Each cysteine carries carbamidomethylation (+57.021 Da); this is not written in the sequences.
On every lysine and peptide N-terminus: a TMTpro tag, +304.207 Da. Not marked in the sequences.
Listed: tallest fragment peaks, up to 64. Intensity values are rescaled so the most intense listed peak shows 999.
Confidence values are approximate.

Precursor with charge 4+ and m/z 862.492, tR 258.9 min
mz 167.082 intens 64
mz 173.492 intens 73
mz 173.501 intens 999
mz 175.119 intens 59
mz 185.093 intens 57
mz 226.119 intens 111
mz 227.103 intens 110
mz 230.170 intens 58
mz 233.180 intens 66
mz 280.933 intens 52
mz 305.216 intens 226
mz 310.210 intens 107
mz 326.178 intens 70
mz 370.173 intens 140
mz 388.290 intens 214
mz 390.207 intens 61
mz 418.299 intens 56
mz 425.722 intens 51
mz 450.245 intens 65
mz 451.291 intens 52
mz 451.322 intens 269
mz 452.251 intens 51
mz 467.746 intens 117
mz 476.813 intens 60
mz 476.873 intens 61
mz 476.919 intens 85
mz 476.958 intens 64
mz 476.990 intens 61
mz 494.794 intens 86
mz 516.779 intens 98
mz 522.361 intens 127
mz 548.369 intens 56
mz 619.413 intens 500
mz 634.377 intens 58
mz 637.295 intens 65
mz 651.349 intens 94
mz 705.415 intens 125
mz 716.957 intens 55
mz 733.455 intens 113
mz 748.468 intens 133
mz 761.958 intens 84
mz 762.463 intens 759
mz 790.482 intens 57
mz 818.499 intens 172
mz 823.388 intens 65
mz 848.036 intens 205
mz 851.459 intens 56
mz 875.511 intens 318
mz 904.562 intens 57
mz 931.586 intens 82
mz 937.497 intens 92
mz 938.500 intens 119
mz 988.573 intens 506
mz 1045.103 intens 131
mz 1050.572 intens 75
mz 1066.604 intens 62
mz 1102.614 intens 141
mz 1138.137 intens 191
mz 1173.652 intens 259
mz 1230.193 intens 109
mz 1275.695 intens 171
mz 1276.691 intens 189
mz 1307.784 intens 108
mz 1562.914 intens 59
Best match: DTIALLCKPEPELN[Deamidated]AAIPSANPAK (prob. 98%)
Share of listed intensity explained: 51%
Source protein: Programmed cell death 6-interacting protein (Pdcd6ip, Q9WU78)
Residues: 518-541
Taxon: Mus musculus
Peaks accounted for: 167.082: int. PS-H2O, 185.093: int. PS, 227.103: int. PE, 305.216: cleaved tag, 310.210: y3++, 370.173: int. PSAN, 451.322: y1+, 494.794: y7++, 522.361: y2+, 619.413: y3+, 634.377: b3+, 705.415: b4+, 733.455: y4+, 762.463: b8++, 818.499: b5+, 875.511: b10++, 931.586: b6+, 988.573: y7+, 1045.103: b13++, 1102.614: b14++, 1138.137: b15++, 1173.652: b16++, 1230.193: b17++

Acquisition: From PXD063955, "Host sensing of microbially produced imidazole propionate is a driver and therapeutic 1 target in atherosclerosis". Biological source: Mus musculus. Digestion was done with trypsin. Spectra were recorded on Orbitrap Fusion using HCD fragmentation.